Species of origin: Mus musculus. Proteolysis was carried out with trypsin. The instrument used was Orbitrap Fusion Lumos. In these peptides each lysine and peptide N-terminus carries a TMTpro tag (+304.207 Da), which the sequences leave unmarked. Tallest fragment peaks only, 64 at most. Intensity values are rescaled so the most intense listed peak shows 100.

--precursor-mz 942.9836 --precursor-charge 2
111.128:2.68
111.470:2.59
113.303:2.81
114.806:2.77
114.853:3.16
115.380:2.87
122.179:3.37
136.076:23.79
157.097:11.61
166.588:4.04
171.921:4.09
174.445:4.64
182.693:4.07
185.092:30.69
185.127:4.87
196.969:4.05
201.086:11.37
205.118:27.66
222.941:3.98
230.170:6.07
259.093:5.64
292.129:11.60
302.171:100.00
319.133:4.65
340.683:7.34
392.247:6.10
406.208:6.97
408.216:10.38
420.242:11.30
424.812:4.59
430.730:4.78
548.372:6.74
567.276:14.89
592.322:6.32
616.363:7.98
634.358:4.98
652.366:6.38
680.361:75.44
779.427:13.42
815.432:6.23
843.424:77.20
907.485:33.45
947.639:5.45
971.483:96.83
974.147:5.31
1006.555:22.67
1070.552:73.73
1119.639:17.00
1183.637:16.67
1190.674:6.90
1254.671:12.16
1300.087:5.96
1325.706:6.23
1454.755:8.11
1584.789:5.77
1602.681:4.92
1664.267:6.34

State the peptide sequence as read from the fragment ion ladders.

The neutral mass is 1883.953 Da for the 2+ precursor at m/z 942.9836.

b series, N-terminal end first, starting from the mass of a proton (1.007):
b1 420.242: +419.235 = D with the terminal +304.21
b2 567.276: +147.034 = M(+15.99)
b3 680.361: +113.085 = L/I
b4 843.424: +163.063 = Y
b5 971.483: +128.059 = Q
b6 1070.552: +99.069 = V
b7 1183.637: +113.085 = L/I
b8 1254.671: +71.034 = A
b9 1325.706: +71.035 = A
b10 1454.755: +129.049 = E
Remaining mass between the last b ion and MH+ - H2O: 412.19 = unidentified residues

Reading, N- to C-terminus: DM[+15.9949]LYQVLAAE{412.19} (unresolved stretches are given as masses). Each L may be isoleucine.

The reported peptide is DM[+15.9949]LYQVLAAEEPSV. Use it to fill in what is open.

412.19: EPSV, 412.196 by calculation
Total: 1883.951 Da calculated, 1883.953 Da from the precursor.

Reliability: 99%
Peak annotations: 302.17: y3, 971.48: b5, 843.42: b4, 680.36: b3, 1070.55: b6, 907.49: b5-CH4SO, 185.09: int PS, 205.12: y2, 136.08: Imm-Y, 1006.56: b6-CH4SO, 1119.64: b7-CH4SO, 1183.64: b7, 567.28: b2, 779.43: b4-CH4SO, 1254.67: b8, 157.10: int PS-CO, 292.13: int YQ, 201.09: int AE, 420.24: b1, 1454.76: b10, 616.36: b3-CH4SO, 1190.67: b8-CH4SO, 652.37: a3, 1325.71: b9, 815.43: a4, 392.25: a1, 259.09: int EE, 185.13: int LA